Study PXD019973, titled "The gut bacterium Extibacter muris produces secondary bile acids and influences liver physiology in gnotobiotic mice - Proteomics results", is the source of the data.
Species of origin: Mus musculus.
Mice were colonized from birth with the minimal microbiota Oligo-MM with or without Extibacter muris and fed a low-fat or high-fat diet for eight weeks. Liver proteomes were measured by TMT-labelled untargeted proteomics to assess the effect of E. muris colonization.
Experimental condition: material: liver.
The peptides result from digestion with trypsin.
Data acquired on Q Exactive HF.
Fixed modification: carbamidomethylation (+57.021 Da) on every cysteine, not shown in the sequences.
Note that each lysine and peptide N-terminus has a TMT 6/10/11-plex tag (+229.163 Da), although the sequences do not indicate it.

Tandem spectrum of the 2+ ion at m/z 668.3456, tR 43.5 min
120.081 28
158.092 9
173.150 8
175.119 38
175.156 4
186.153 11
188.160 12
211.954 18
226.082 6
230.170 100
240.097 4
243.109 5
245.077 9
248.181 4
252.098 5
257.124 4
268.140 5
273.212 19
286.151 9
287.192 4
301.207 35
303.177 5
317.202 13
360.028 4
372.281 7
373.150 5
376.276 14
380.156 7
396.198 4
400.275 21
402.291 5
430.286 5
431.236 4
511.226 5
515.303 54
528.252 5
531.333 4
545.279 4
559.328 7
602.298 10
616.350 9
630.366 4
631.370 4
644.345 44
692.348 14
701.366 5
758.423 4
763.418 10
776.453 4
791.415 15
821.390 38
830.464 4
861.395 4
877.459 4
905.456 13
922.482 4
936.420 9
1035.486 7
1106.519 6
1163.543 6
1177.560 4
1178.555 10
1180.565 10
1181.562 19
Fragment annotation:
175.119  y1 +R
303.177  y2 +Q
431.236  y3 +Q
545.279  y4 +N
692.348  y5 +F
821.390  y6 +E
936.420  y7 +D
1035.486  y8 +V
301.207  b1 +A
400.275  b2 +V
515.303  b3 +D
644.345  b4 +E
791.415  b5 +F
905.456  b6 +N
158.092  y1-NH3
286.151  y2-NH3
528.252  y4-NH3
273.212  a1
372.281  a2
616.350  a4
763.418  a5
877.459  a6
243.109  int. NQ
245.077  int. DE
257.124  int. QQ
120.081  F immonium
230.170  cleaved tag
Match: AVDEFNQQR
Est. probability: 0.99
PTMs: only the fixed ones; Formula: C54[13C]4H91N16[15N]O19; Monoisotopic mass: 1334.6782 Da; Precursor mass error: -1.1 ppm; Share of listed intensity explained: 67%; Bond coverage: 8 of 8; Protein: Aldehyde oxidase 3 (Aox3, G3X982); Protein positions: 988-996; Protein's organism: Mus musculus; Order not shown by the fragments: none